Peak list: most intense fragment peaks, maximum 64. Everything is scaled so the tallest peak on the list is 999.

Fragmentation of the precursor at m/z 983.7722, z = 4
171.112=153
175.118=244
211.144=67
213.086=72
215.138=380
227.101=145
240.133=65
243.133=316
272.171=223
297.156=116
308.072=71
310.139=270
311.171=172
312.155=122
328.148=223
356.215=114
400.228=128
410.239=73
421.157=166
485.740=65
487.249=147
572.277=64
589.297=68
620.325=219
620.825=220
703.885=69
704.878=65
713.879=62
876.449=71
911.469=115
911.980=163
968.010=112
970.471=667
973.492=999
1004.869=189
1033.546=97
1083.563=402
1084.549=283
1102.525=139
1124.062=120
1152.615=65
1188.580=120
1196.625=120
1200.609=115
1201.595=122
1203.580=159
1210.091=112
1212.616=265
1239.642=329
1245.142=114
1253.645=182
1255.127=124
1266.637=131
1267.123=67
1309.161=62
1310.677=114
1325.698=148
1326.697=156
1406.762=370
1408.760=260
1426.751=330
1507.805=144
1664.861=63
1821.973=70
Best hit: EIATIRDQGVEITPETLMIAENTPLILPFHGELDR
ID confidence: 90%
Other candidates: nothing close
Modified residues: none; Chemical formula: C174H283N45O56S; Calculated monoisotopic mass: 3931.0401 Da; Precursor error: +5.0 ppm; Matched intensity: 51%; Protein match: Adenylosuccinate synthetase (purA, Q5LTU4); Position in protein: 82-116; Species: Ruegeria pomeroyi
Assigned peaks: y1+ at 175.118; y5+ at 589.297; y8+ at 970.471; y8++ at 485.740; y10+ at 1196.625; y12+ at 1406.762; y12++ at 703.885; y13+ at 1507.805; y16+ at 1821.973; y16++ at 911.469; y17++ at 968.010; y18++ at 1033.546; y22++ at 1253.645; b2+ at 243.133; b10+ at 1083.563; b11+ at 1212.616; b12+ at 1325.698; b13+ at 1426.751; b13++ at 713.879; y5-NH3+ at 572.277; y22-NH3++ at 1245.142; b13-H2O+ at 1408.760; b13-H2O++ at 704.878; b23-NH3++ at 1255.127; a2+ at 215.138; internal PL at 211.144; internal PE at 227.101; internal TPE-H2O at 310.139; internal TPE at 328.148; b12+ isotope at 1326.697

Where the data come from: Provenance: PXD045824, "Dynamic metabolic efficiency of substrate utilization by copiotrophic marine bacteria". Organisms in this study: Alteromonas macleodii and Ruegeria pomeroyi DSS-3. Recorded for this sample: strain: DSS-3; material: cells; medium: glucose + acetate. Cleaved with trypsin. Tandem mass spectra were obtained on Orbitrap Fusion.